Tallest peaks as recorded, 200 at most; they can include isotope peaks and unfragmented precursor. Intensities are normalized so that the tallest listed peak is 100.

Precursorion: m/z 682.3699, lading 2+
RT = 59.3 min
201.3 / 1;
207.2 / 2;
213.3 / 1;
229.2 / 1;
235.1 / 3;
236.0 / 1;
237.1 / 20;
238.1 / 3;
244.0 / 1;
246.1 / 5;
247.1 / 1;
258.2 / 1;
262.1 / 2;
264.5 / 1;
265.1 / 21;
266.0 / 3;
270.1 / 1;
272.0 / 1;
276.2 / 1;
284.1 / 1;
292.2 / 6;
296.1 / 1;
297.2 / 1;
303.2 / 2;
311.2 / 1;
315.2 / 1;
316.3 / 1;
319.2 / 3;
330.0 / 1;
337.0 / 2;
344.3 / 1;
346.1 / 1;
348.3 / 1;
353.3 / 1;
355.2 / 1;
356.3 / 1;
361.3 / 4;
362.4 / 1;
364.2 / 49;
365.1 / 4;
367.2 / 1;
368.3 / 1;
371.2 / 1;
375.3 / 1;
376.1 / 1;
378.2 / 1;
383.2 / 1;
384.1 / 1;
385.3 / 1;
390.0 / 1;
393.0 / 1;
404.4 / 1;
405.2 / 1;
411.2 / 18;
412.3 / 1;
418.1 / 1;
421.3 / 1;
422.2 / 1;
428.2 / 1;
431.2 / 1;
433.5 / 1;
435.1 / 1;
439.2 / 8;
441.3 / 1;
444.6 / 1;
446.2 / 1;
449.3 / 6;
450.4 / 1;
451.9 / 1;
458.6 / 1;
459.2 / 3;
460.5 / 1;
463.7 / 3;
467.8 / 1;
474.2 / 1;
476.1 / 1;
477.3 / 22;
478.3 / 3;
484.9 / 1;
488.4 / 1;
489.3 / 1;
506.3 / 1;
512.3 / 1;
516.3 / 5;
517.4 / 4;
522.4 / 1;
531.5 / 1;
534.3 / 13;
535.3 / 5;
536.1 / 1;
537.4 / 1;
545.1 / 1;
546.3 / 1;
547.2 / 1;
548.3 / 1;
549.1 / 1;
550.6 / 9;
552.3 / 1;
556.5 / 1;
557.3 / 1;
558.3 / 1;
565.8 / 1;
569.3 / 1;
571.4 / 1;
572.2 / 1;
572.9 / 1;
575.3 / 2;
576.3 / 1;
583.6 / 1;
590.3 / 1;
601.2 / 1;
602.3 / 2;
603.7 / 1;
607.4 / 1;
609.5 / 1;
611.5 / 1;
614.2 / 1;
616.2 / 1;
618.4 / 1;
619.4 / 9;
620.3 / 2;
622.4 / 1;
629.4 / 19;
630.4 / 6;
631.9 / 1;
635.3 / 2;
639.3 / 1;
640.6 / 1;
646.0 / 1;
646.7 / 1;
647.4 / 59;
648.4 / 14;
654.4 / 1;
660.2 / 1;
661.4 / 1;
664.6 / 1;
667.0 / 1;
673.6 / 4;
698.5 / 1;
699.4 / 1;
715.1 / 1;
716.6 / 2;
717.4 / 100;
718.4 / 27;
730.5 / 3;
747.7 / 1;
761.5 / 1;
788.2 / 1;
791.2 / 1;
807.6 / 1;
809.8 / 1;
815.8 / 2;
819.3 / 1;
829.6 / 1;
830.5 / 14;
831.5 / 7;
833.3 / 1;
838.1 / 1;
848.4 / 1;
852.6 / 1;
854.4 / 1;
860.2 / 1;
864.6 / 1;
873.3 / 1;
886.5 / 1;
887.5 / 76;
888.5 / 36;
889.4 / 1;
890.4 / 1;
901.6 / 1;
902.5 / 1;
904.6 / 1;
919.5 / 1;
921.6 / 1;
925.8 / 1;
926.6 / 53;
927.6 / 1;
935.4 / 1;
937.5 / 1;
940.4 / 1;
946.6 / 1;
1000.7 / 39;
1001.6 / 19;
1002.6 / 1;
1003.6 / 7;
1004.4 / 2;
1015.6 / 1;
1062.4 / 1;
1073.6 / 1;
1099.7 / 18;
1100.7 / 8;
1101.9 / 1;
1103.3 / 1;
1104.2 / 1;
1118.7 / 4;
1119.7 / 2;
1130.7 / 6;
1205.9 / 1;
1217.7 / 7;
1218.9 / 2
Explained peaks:
m/z 717.4: y6
m/z 887.5: y8
m/z 647.4: b6
m/z 364.2: b3
m/z 1000.7: y9
m/z 888.5: y8 isotope
m/z 718.4: y6 isotope
m/z 477.3: b4
m/z 265.1: b2
m/z 237.1: a2
m/z 629.4: b6-H2O
m/z 1001.6: y9 isotope
m/z 1099.7: y10
m/z 648.4: b6 isotope
m/z 830.5: y7
m/z 534.3: b5
m/z 619.4: a6
m/z 550.6: y10^2
m/z 1100.7: y10 isotope
m/z 831.5: y7 isotope
m/z 1003.6: b9
m/z 1217.7: b11
m/z 449.3: a4
m/z 516.3: b5-H2O
m/z 535.3: b5 isotope
m/z 246.1: y2
m/z 1118.7: b10
m/z 361.3: y3
m/z 365.1: b3 isotope
m/z 673.6: prec-H2O^2
m/z 478.3: b4 isotope
m/z 459.2: b4-H2O
m/z 620.3: y5
m/z 1004.4: b9 isotope
m/z 602.3: y5-H2O
m/z 1119.7: b10 isotope
m/z 362.4: y3 isotope
Interpretation: TYVIGLPC[Carbamidomethyl]VDVK
Conf.: 99%
Modified residues: carbamidomethylation on C8
Monoisotopic mass: 1362.7217 Da
Mass error: +2.6 ppm
Bonds covered: 9 of 11
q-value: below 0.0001
Organism: Cutibacterium granulosum
Order not fixed by the main ion series: T1-Y2, C8-V9

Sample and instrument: Sample organism: Cutibacterium granulosum DSM 20700. Digestion: trypsin. Measured on Orbitrap Fusion Lumos (CID). Low-resolution MS/MS; allow 0.5 m/z on fragment masses.